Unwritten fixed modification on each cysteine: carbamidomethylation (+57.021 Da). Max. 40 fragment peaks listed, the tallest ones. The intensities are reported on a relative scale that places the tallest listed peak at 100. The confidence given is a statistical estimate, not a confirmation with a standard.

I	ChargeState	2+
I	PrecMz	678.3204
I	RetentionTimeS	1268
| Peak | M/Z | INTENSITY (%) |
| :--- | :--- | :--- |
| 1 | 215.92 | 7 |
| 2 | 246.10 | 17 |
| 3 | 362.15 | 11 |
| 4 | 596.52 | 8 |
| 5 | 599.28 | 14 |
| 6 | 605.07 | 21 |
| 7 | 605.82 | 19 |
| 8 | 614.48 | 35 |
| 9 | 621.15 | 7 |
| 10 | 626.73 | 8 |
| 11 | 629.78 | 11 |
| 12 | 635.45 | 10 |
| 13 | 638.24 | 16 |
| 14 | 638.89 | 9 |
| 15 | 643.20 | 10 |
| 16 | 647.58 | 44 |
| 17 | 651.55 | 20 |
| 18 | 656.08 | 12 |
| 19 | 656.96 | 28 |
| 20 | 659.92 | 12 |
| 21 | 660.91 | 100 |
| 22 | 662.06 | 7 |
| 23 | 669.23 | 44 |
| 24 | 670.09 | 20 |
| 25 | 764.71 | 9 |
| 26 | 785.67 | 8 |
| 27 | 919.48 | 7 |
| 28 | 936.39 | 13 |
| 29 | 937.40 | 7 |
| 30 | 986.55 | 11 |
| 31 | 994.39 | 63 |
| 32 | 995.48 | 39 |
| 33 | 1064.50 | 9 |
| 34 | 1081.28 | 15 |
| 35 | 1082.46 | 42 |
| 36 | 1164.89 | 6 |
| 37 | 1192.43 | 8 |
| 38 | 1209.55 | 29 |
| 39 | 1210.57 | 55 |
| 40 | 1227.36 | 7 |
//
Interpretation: CIYYVTGDSKK and a sodium ion in place of a proton (+21.982 Da), position not fixed by the fragments (confidence 90%)
From protein: Heat shock protein 83 (HSP83, P12861); Measured neutral mass: 1354.626 Da
Peak annotations: a2+ at 246.10 | y3+ at 362.15 | precursor-H2O++ at 669.23 | y8+ at 919.48 | b8+ at 994.39 | b8+ isotope at 995.48 | y9-H2O+ at 1064.50 | b9+ at 1081.28 | y9+ at 1082.46 | b10-NH3+ at 1192.43 | b10+ at 1209.55

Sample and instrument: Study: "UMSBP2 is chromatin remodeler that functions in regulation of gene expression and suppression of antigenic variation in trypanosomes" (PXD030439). The sample analysed here came from Trypanosoma brucei. Recorded for this sample: material: cell lysate; treatment: affinity pull-down with TbUMSBP2 bait; extract: high-salt eluate, SDS-PAGE gel band, tryptic digest. Peptides were generated by digestion with trypsin. Instrument: LTQ Orbitrap (fragmentation by CID). Fragments were measured at unit resolution, so match them within 0.5 m/z.